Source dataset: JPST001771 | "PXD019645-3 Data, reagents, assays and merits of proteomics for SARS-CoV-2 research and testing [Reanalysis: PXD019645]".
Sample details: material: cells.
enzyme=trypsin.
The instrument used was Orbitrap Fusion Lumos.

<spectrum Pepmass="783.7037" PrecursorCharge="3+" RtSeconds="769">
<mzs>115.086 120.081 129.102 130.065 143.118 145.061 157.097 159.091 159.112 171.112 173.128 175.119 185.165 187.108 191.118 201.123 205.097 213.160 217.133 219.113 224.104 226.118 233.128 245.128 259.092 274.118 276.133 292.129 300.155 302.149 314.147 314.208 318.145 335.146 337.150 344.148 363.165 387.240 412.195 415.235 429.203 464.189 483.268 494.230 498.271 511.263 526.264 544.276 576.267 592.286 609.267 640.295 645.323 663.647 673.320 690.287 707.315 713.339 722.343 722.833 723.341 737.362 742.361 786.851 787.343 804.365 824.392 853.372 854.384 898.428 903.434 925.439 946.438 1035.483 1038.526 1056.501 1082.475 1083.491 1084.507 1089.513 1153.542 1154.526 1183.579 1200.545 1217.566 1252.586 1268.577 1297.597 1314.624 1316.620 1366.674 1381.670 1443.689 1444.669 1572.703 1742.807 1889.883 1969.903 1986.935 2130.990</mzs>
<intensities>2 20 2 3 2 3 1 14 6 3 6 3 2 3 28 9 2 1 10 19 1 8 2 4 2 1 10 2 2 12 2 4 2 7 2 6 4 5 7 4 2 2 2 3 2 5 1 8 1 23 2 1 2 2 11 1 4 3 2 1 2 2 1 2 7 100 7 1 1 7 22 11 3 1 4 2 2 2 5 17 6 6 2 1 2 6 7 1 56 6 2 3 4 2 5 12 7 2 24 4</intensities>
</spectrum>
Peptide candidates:
1. AFGSPFGLEEPQWVPDKEC(+57.02)R [firm]
PTMs: carbamidomethylation on C19 | Chemical formula: C106H153N27O32S | Calculated monoisotopic mass: 2348.0896 Da | Error: -0.1 ppm | Matched intensity: 75% | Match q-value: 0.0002 | Residues the ladder does not order: A1-F2, G7-L8
Interpreted peaks: 120.08 [Imm-F] | 143.12 [GL-CO internal] | 145.06 [GS internal] | 159.09 [Imm-W] | 171.11 [GL internal] | 175.12 [y1] | 191.12 [a2] | 205.10 [FG internal] | 217.13 [PF-CO internal] | 219.11 [b2] | 226.12 [PQ internal] | 245.13 [PF internal] | 259.09 [EE internal] | 274.12 [FGS-H2O internal] | 276.13 [b3] | 292.13 [FGS internal] | 300.16 [GLE internal] | 302.15 [PFG internal] | 335.15 [y2] | 363.17 [b4] | 412.20 [PQW internal] | 415.24 [PFGL internal] | 464.19 [y3] | 511.26 [PQWV internal] | 544.28 [PFGLE internal] | 592.29 [y4] | 673.32 [PFGLEE internal] | 690.29 [y5-NH3] | 707.32 [y5] | 713.34 [y11-H2O 2+] | 722.34 [y11 2+] | 723.34 [PQWVPD internal] | 786.85 [y12 2+] | 787.34 [y6-NH3] | 804.37 [y6] | 903.43 [y7] | 1035.48 [b10] | 1089.51 [y8] | 1200.55 [y9-NH3] | 1217.57 [y9] | 1297.60 [y10-NH3] | 1314.62 [y10] | 1443.69 [y11] | 1572.70 [y12] | 1742.81 [y14] | 1889.88 [y15] | 1969.90 [y16-NH3] | 1986.94 [y16] | 2130.99 [y18]
Apparently also in the isolation window: SVLDDLTSC(+57.02)TTSLR (2+, m/z 784.38): 187.11 [b2] | 737.36 [y6] | 824.39 [y7] | 925.44 [y8] | 1038.53 [y9] | 1153.54 [y10] | 1268.58 [y11]